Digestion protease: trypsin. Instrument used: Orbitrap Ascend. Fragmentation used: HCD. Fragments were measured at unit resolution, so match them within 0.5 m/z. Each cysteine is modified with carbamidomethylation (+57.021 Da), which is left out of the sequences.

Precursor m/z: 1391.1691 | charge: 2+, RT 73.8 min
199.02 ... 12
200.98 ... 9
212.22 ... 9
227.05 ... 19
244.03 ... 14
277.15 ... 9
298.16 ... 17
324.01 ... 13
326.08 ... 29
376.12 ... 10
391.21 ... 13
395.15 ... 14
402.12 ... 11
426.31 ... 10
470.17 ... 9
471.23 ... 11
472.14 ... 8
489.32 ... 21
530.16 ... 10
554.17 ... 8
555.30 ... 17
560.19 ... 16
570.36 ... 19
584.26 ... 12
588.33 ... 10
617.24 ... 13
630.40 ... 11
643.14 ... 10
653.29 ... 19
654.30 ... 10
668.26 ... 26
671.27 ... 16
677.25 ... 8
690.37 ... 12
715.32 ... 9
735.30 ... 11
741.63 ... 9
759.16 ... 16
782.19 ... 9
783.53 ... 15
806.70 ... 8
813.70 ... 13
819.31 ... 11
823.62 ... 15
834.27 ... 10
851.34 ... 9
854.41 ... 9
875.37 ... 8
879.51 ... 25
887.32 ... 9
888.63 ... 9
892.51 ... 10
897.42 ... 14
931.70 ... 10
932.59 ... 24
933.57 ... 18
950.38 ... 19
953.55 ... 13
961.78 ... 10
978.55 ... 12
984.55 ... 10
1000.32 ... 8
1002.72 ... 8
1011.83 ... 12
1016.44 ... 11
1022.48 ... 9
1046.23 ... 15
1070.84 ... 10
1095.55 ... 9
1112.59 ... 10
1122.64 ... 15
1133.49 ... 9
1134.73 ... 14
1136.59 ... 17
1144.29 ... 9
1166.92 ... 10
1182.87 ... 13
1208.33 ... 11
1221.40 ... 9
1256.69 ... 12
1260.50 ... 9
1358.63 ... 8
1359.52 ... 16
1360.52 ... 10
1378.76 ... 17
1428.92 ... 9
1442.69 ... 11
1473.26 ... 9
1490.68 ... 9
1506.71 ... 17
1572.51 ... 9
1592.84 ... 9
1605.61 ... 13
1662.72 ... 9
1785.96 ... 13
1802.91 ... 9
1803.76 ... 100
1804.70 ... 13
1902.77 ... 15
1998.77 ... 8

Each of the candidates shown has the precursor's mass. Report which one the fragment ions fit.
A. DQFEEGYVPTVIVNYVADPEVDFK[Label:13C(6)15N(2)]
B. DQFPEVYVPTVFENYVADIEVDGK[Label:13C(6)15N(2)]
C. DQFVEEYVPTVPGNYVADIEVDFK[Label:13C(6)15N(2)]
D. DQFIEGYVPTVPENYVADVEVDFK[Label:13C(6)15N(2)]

Option B.

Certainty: 99%
Ion assignments: 212.22: y2 +GK[Label:13C(6)15N(2)] | 426.31: y4 +VD | 555.30: y5 +E | 668.26: y6 +I | 783.53: y7 +D | 854.41: y8 +A | 953.55: y9 +V | 1359.52: y12 +ENY | 1506.71: y13 +F | 1605.61: y14 +V | 1803.76: y16 +PT | 1902.77: y17 +V | 244.03: b2 +DQ | 391.21: b3 +F | 617.24: b5 +PE | 879.51: b7 +VY | 978.55: b8 +V | 1998.77: b17 | 227.05: b2-17 | 470.17: b4-18 | 471.23: b4-17 | 851.34: a7 | 950.38: a8 | 1360.52: y12 iso1 | 1804.70: y16 iso1